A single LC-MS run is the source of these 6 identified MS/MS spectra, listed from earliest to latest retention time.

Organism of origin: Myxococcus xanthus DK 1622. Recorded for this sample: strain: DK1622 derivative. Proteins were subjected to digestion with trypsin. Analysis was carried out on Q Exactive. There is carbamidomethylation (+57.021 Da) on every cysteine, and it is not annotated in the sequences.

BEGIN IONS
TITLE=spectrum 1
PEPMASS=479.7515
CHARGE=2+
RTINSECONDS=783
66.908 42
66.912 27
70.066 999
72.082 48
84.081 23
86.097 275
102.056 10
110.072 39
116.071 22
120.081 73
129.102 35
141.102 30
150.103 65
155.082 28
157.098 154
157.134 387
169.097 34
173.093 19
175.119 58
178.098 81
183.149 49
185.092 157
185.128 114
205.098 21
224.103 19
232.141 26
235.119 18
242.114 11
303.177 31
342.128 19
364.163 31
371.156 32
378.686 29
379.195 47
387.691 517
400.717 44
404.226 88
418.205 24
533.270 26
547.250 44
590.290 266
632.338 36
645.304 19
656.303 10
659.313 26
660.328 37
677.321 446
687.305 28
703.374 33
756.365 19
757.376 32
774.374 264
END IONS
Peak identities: y1 175.119, y2 232.141, y3 303.177, y4 404.226, y5 533.270, y6 590.290, y7 677.321, y8 774.374, y8++ 387.691, b2 185.128, y7-H2O 659.313, y8-H2O 756.365, y8-H2O++ 378.686, a2 157.134, internal TA-H2O 155.082, internal PS-CO 157.098, internal TA 173.093, internal PS 185.092, internal PSG-H2O 224.103, internal PSG 242.114, internal PSGE 371.156, Imm-P 70.066, Imm-L/I 86.097, Imm-E 102.056
Match: ALPSGETAGR
Assignment confidence: firm, 99%

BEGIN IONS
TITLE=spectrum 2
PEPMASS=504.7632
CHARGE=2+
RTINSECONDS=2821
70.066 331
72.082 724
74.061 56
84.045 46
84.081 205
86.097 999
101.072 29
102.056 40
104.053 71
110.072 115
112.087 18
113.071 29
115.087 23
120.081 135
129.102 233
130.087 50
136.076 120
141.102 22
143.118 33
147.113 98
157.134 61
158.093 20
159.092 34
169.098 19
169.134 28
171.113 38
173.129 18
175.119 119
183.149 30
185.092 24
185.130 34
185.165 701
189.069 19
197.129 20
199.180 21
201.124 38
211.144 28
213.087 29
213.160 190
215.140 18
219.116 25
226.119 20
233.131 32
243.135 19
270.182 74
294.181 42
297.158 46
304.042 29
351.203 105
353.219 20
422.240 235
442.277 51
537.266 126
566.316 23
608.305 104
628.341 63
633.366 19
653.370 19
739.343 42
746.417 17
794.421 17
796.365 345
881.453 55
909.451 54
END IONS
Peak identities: y1 147.113, y2 294.181, y3 351.203, y4 422.240, y5 537.266, y6 608.305, y7 739.343, y8 796.365, y9 909.451, b2 213.160, b3 270.182, y1-H2O 129.102, y1-NH3 130.087, a2 185.165, internal LG-CO 143.118, internal LG 171.113, internal GM 189.069, Imm-V 72.082, Imm-K-NH3 84.081, Imm-L/I 86.097, Imm-M 104.053, Imm-F 120.081
Match: VLGMADAGFK
Assignment confidence: firm, 99%

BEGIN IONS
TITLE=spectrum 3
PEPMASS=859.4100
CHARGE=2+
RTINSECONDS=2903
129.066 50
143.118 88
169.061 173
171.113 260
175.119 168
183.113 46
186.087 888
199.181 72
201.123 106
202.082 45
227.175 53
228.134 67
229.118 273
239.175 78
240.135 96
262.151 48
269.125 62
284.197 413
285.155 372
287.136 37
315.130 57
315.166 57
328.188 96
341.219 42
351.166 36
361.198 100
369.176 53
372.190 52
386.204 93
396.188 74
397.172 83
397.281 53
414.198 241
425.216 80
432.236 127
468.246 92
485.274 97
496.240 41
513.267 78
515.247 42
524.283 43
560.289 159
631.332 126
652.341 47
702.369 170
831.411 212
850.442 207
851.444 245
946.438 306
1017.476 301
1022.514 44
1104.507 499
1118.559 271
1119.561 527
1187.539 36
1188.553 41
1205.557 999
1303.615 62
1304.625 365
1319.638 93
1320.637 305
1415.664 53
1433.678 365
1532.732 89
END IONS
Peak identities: y1 175.119, y2 361.198, y3 432.236, y4 560.289, y5 631.332, y6 702.369, y7 831.411, y8 946.438, y9 1017.476, y10 1104.507, y11 1205.557, y12 1304.625, y13 1433.678, y14 1532.732, b2 186.087, b3 285.155, b4 414.198, b5 513.267, y11-H2O 1187.539, y13-H2O 1415.664, b2-NH3 169.061, b4-H2O 396.188, b4-NH3 397.172, b5-NH3 496.240, a4 386.204, a5 485.274, internal VT-H2O 183.113, internal VT 201.123, internal QV 228.134, internal VE 229.118, internal VEV 328.188
Match: GQVEVTSADEAAQAWR
Assignment confidence: firm, 99%
Probably mixed in: AVIINSPGNPTGAVYSR, 2+, precursor 858.46. Ions: b2 171.113, y2 262.151, b3 284.197, b4 397.281, y3 425.216, y4 524.283, y6 652.341, y8 850.442, y11 1118.559, y13 1319.638

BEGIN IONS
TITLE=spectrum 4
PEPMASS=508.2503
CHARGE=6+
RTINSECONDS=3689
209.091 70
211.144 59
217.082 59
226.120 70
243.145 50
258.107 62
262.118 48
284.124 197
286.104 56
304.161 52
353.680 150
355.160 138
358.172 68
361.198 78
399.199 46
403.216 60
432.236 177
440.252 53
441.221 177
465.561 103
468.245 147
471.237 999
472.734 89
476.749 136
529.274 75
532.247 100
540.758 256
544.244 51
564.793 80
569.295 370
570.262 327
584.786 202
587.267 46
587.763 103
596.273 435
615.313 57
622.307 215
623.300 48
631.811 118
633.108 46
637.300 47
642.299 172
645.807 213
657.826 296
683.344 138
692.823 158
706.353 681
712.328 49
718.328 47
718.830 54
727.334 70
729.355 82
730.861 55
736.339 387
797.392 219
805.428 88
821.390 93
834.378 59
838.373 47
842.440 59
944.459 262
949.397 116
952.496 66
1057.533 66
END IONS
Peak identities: y2 361.198, y3 432.236, y4 569.295, y5 706.353, y5++ 353.680, y6 805.428, y6++ 403.216, y7 952.496, y7++ 476.749, y9++ 584.786, y10++ 642.299, y11++ 692.823, y12++ 736.339, y14++ 821.390, b2 243.145, b3 358.172, b9++ 532.247, b10++ 596.273, b11++ 645.807, b13++ 730.861, y12-H2O++ 727.334, b2-NH3 226.120, b10-H2O++ 587.267, b10-NH3++ 587.763, b11-NH3++ 637.300, internal TD 217.082
Match: NKDFTDRDAQVLGLSTDSEFVHHAWR
Assignment confidence: firm, 99%

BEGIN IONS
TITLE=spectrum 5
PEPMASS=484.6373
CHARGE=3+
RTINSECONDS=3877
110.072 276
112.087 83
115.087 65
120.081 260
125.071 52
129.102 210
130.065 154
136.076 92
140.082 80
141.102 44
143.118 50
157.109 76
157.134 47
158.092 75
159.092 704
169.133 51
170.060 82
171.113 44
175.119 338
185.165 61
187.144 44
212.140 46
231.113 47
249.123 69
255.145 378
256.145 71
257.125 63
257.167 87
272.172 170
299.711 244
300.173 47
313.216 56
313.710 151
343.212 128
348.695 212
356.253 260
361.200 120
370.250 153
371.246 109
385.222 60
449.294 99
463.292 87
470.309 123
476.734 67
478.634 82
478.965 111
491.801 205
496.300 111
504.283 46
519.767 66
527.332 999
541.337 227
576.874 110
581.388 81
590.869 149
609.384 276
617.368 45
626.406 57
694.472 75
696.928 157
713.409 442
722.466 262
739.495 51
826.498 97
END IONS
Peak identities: y1 175.119, y2 272.172, y3 371.246, y4 470.309, y5 527.332, y6 713.409, y7 826.498, b2++ 157.109, b4++ 257.167, b5 626.406, b5++ 313.710, b6 739.495, b6++ 370.250, b7++ 463.292, b8++ 491.801, b9++ 541.337, b10++ 590.869, y1-NH3 158.092, y2-NH3 255.145, y6-NH3++ 348.695, b4-NH3 496.300, b5-NH3 609.384, b6-NH3 722.466, precursor-H2O+++ 478.634, precursor-NH3+++ 478.965, internal LW 300.173, Imm-R-NH3 112.087, Imm-W 159.092
Match: RRLSLLWGVVPR
Assignment confidence: firm, 99%

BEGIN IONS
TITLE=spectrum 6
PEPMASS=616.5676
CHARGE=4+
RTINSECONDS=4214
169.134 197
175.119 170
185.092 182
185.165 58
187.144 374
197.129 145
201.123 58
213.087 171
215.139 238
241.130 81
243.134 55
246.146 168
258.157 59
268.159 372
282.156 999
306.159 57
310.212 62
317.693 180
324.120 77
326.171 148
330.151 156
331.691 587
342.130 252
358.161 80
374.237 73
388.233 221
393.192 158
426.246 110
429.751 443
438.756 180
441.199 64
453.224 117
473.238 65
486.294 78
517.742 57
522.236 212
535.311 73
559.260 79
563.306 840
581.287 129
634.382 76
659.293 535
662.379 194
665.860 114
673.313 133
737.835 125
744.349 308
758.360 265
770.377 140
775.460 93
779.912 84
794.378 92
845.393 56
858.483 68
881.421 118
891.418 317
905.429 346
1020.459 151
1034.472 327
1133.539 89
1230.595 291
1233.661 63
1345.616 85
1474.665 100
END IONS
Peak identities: y1 175.119, y2 306.159, y3 393.192, y4 522.236, y5 659.293, y5++ 330.151, y6 758.360, y7 905.429, y7++ 453.224, y8 1034.472, y8++ 517.742, y9 1133.539, y10 1230.595, y11 1345.616, y11++ 673.313, y12 1474.665, y12++ 737.835, y13++ 794.378, b2 258.157, b4 426.246, b5 563.306, b5++ 282.156, b6 662.379, b6++ 331.691, b7 775.460, b7++ 388.233, b8++ 438.756, b11 1233.661, b12++ 665.860, b14++ 779.912, b2-NH3 241.130, b8-H2O++ 429.751, b9-H2O++ 486.294, a5 535.311, a6 634.382, internal PV-CO 169.134, internal DP-CO 185.092, internal LT-CO 187.144, internal PV 197.129, internal DP 213.087, internal LT 215.139, internal IE 243.134, internal EDP-H2O 324.120, internal PVE 326.171, internal EDP 342.130, internal IED 358.161, internal EDPV 441.199, internal PVEF 473.238
Match: TRPAHVLTIEDPVEFVHESMR
Assignment confidence: firm, 99%